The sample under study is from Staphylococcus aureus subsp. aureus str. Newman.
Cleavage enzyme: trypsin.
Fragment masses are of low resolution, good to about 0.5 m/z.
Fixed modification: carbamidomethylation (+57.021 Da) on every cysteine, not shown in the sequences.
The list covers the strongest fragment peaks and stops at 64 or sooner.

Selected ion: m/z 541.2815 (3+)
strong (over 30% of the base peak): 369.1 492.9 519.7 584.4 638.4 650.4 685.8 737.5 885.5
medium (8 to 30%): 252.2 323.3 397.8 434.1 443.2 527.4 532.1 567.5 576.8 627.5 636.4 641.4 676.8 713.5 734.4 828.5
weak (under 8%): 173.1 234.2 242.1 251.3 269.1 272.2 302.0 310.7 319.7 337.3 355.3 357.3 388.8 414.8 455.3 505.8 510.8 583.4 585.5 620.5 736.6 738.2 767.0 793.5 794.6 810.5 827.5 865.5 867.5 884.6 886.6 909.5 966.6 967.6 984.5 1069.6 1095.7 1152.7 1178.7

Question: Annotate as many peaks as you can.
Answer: 252.2 -> y(2)+, 323.3 -> y(3)+, 527.4 -> y(5)+, 584.4 -> y(6)+, 713.5 -> y(7)+, 357.3 -> y(7)++, 828.5 -> y(8)+, 414.8 -> y(8)++, 885.5 -> y(9)+, 443.2 -> y(9)++, 984.5 -> y(10)+, 492.9 -> y(10)++, 337.3 -> b(3)+, 567.5 -> b(5)+, 638.4 -> b(6)+, 319.7 -> b(6)++, 737.5 -> b(7)+, 369.1 -> b(7)++, 794.6 -> b(8)+, 397.8 -> b(8)++, 909.5 -> b(9)+, 455.3 -> b(9)++, 519.7 -> b(10)++, 1095.7 -> b(11)+, 1152.7 -> b(12)+, 576.8 -> b(12)++, 650.4 -> b(13)++, 685.8 -> b(14)++, 734.4 -> b(15)++, 867.5 -> y(9)-H2O+, 620.5 -> b(6)-H2O+, 388.8 -> b(8)-H2O++, 510.8 -> b(10)-H2O++, 641.4 -> b(13)-H2O++, 676.8 -> b(14)-H2O++, 585.5 -> y(6)+ M+1, 886.6 -> y(9)+ M+1

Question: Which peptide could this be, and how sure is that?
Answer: R[+10.0083]GLETAVGDEGGFAPK[+8.0142], probability 0.99

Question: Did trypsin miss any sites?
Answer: No, none.